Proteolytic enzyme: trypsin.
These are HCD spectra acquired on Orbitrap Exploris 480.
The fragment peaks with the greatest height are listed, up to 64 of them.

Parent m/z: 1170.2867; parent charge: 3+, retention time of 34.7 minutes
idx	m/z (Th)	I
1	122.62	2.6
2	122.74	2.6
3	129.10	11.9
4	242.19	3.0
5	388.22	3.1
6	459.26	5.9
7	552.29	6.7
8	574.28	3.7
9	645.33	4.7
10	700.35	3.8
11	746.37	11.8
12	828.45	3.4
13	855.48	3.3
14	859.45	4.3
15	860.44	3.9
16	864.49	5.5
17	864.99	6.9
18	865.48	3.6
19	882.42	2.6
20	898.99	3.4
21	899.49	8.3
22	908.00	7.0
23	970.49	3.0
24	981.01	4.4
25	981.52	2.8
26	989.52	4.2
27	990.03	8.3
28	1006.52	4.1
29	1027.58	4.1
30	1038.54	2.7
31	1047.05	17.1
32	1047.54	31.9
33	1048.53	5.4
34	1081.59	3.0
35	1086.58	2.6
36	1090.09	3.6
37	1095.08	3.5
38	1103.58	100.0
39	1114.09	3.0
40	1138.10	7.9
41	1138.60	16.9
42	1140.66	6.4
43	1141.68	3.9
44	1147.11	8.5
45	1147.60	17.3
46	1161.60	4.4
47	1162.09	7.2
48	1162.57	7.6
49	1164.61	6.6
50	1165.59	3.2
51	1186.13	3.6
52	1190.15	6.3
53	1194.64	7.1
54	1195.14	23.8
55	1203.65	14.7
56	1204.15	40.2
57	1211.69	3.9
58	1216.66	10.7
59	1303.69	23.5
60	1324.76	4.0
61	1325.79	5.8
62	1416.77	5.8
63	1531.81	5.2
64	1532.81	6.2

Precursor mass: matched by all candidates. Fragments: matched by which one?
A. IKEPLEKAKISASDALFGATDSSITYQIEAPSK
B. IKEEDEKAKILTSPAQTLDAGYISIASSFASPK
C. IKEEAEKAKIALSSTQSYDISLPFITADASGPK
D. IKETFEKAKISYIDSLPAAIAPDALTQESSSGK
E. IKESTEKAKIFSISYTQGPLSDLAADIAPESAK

The answer is C. A count of matched b and y ions gives 1 for A, 1 for B, 26 for C, 1 for D and 2 for E.

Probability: 99%
Explained peaks:
- 129.10: y1-H2O
- 242.19: b2
- 388.22: y4
- 459.26: y5
- 552.29: y11++
- 574.28: y6
- 645.33: y7
- 700.35: b6
- 746.37: y8
- 828.45: b7
- 855.48: b16-H2O++
- 859.45: y9
- 864.49: b16++
- 898.99: b17-H2O++
- 899.49: b8
- 908.00: b17++
- 981.01: b18-NH3++
- 989.52: b18++
- 990.03: b18++ 13C
- 1006.52: y10
- 1027.58: b9
- 1038.54: b19-NH3++
- 1047.05: b19++
- 1047.54: b19++ 13C
- 1095.08: b20-NH3++
- 1103.58: y11
- 1138.10: b21-H2O++
- 1138.60: b21-NH3++
- 1140.66: b10
- 1147.11: b21++
- 1164.61: prec-NH3+++
- 1194.64: b22-H2O++
- 1195.14: b22-NH3++
- 1203.65: b22++
- 1204.15: b22++ 13C
- 1211.69: b11
- 1216.66: y12
- 1303.69: y13
- 1416.77: y14
- 1531.81: y15
- 1532.81: y15 13C